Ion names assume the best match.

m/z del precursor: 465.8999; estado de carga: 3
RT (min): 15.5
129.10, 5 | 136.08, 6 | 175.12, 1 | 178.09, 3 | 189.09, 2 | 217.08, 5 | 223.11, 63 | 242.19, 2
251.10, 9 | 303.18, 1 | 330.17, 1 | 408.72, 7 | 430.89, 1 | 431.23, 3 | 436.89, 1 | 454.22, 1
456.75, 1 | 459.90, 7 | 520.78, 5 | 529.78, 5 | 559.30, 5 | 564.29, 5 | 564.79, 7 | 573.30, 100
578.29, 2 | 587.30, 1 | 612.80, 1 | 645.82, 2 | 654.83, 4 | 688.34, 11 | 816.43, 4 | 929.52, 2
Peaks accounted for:
y9^2 573.30
a2 223.11
y5 688.34
b2 251.10
y6^2 408.72
y9-NH3^2 564.79
precursor-H2O^3 459.90
immonium Y 136.08
y8^2 529.78
int SE 217.08
y4 559.30
y8-H2O^2 520.78
y9-H2O^2 564.29
y6 816.43
y10^2 654.83
y3 431.23
int LK 242.19
y7 929.52
int SE-CO 189.09
y10-H2O^2 645.82
y1 175.12
y2 303.18
y7-NH3^2 456.75
int SEL 330.17
y10^3 436.89
Leading candidate: SYSELKEQQQR - very high, 99%
Modified residues: none | Formula: C58H94N18O22 | Monoisotopic mass: 1394.6790 Da | Bond coverage: 10 of 10 | Observed mass: 1394.678 Da | Residues whose order the peaks leave open: none

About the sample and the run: Sample conditions: run type: standard. The technique used to fragment the peptides was HCD. Origin: chemical peptide synthesis.